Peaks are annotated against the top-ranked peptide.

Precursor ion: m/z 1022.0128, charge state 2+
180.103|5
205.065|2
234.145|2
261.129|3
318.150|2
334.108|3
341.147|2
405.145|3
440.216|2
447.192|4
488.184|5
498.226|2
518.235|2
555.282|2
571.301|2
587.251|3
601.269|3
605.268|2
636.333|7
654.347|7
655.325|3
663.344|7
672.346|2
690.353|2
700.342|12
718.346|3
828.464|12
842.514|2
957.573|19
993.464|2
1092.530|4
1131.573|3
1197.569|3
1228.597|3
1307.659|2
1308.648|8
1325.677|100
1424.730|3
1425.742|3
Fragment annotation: [(1325.677, "y13"), (700.342, "b7-H2O"), (828.464, "y8"), (1308.648, "y13-NH3"), (663.344, "y13^2"), (654.347, "y13-H2O^2"), (447.192, "b4"), (601.269, "b6-H2O"), (405.145, "int(M(ox)GEA)"), (718.346, "b7"), (1425.742, "y14+i"), (1131.573, "y11"), (1424.730, "y14"), (334.108, "int(M(ox)GE)"), (261.129, "b2"), (1197.569, "b12-H2O"), (1307.659, "y13-H2O"), (690.353, "a7"), (498.226, "int(PPSSE)"), (518.235, "b5"), (205.065, "int(M(ox)G)"), (234.145, "y2"), (318.150, "b3"), (555.282, "b6-CH4SO")]
Best candidate: LM(ox)GEATVPPSSEPQNGVVSK
Conf.: very high, 99%
Alternatives: none
Elemental formula: C86H143N23O32S | Monoisotopic mass: 2041.9990 Da | Bond coverage: 9 of 19 | Neutral mass: 2042.011 Da | Order not fixed by the main ion series: L1-M2, S10-E12, P13-V18, S19-K20

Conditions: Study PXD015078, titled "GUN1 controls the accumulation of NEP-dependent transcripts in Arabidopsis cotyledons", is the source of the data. Organism(s): Arabidopsis thaliana. Enzyme used for proteolysis: trypsin. Mass spectrometer used: Q Exactive.